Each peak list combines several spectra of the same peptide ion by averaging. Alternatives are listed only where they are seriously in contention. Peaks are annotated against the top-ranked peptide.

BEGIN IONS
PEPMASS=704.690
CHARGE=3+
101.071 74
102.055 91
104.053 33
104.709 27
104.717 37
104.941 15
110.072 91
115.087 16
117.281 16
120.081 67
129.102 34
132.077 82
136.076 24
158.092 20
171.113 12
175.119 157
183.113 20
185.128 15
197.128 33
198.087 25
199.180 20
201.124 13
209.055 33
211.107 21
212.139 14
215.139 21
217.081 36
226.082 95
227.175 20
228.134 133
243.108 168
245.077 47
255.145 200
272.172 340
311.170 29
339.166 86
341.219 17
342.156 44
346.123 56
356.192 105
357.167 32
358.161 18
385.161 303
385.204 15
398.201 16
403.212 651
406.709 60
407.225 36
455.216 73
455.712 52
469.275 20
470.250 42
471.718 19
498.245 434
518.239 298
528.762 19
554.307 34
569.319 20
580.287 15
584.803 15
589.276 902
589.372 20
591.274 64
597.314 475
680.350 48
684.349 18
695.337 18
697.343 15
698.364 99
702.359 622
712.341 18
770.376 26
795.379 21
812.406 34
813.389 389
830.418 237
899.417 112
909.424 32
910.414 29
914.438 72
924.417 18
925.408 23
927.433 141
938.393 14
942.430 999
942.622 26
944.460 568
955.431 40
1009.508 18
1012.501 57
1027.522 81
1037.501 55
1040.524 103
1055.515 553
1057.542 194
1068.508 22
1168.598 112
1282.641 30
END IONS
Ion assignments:
175.119: y1
272.172: y2
403.212: y3
518.239: y4
589.276: y5
702.359: y6
830.418: y7
944.460: y8
1057.542: y9
385.161: b3
498.245: b4
597.314: b5
698.364: b6
813.389: b7
942.430: b8
471.718: b8 2+
1055.515: b9
1168.598: b10
584.803: b10 2+
1282.641: b11
158.092: y1-NH3
255.145: y2-NH3
385.204: y3-H2O
684.349: y6-H2O
812.406: y7-H2O
406.709: y7-H2O 2+
927.433: y8-NH3
1040.524: y9-NH3
680.350: b6-H2O
795.379: b7-H2O
924.417: b8-H2O
1037.501: b9-H2O
697.343: b12-NH3 2+
357.167: a3
470.250: a4
569.319: a5
914.438: a8
1027.522: a9
183.113: int(VT-H2O)
185.128: int(LA)
199.180: int(IL-CO)
201.124: int(VT)
217.081: int(TD)
227.175: int(IL)
228.134: int(LN)
243.108: int(NQ)
245.077: int(DE)
341.219: int(ILN)
346.123: int(TDE)
356.192: int(LNQ)
358.161: int(DEI)
469.275: int(ILNQ)
101.071: immonium Q
102.055: immonium E
104.053: immonium M
110.072: immonium H
120.081: immonium F
Top candidate: [+43.0058]-GFHLVTDEILNQLADMPR
Confidence in the match: very high
Modifications: carbamylation on the N-terminus
Formula: C92H146N26O29S
Monoisotopic mass: 2111.0470 Da
Bonds covered: 15 of 17
Taxon: Escherichia coli

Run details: The sample derives from Escherichia coli. How were the ions fragmented? By HCD.